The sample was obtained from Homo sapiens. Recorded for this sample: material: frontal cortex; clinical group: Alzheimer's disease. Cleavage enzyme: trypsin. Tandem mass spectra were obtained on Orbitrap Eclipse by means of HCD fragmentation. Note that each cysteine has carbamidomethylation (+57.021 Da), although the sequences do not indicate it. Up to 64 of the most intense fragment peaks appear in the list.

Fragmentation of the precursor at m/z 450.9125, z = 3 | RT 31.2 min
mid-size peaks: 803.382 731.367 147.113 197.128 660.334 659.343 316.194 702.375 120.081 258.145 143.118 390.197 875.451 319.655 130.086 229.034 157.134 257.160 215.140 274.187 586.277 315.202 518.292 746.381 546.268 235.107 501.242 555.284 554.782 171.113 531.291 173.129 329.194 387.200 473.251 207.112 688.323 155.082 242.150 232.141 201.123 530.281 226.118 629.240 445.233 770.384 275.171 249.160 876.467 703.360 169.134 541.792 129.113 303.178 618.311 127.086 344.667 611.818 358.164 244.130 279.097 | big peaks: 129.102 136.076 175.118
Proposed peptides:
1. KYAIEDLKDQK (0.99)
Chemical formula: C60H99N15O20
Cleavages seen: 8 of 10
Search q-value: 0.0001
Protein match: Nesprin-1 (SYNE1, Q8NF91)
Position in protein: 4289-4299
Organism: Homo sapiens
Precursor neutral mass: 1349.716 Da
Residues whose order the peaks leave open: A3-I4, E5-D6
Fragment annotation: 129.102 -> y1-H2O, 130.086 -> y1-NH3, 136.076 -> immonium Y, 147.113 -> y1, 257.160 -> y2-H2O, 258.145 -> y2-NH3, 275.171 -> y2, 316.194 -> y5(2+), 358.164 -> internal-IED, 390.197 -> y3, 445.233 -> precursor-NH3(3+), 518.292 -> y4, 530.281 -> y9(2+), 611.818 -> y10(2+), 875.451 -> y7